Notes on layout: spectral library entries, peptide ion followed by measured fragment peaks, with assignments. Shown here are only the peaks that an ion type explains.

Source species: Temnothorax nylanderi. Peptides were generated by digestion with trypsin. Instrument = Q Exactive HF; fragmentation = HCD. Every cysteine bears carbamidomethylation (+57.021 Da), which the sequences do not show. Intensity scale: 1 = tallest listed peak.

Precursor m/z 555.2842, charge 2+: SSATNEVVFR
120.081 = 0.39 Imm-F
147.077 = 0.42 a2
157.061 = 0.42 b2-H2O
175.072 = 0.39 b2
175.120 = 0.70 y1
228.098 = 0.51 b3-H2O
305.162 = 0.14 y2-NH3
322.188 = 0.31 y2
343.164 = 0.15 int(NEV)
421.257 = 0.63 y3
520.327 = 0.76 y4
649.367 = 0.60 y5
763.409 = 1.00 y6
864.454 = 0.91 y7
935.502 = 0.49 y8
Match confidence: very strong

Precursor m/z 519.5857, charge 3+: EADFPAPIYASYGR
173.093 = 0.13 a2
175.120 = 0.26 y1
183.077 = 0.12 b2-H2O
215.115 = 0.08 y2-NH3
298.105 = 0.10 b3-H2O
316.114 = 0.11 b3
395.203 = 0.10 y3
445.173 = 0.15 b4-H2O
463.182 = 0.10 b4
482.235 = 0.57 y4
535.264 = 0.09 y5-H2O
542.224 = 0.09 b5-H2O
553.277 = 0.54 y5
631.279 = 0.11 b6
716.337 = 1.00 y6
829.422 = 0.30 y7
926.479 = 0.26 y8
Match confidence: very strong

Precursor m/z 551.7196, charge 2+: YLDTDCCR
136.076 = 1.00 Imm-Y
175.120 = 0.07 y1
249.160 = 0.42 a2
277.155 = 0.04 b2
495.183 = 0.14 y3
610.204 = 0.05 y4
711.252 = 0.20 y5
808.262 = 0.04 y6-H2O
809.271 = 0.05 y6-NH3
826.283 = 0.55 y6
939.364 = 0.12 y7
Match confidence: very strong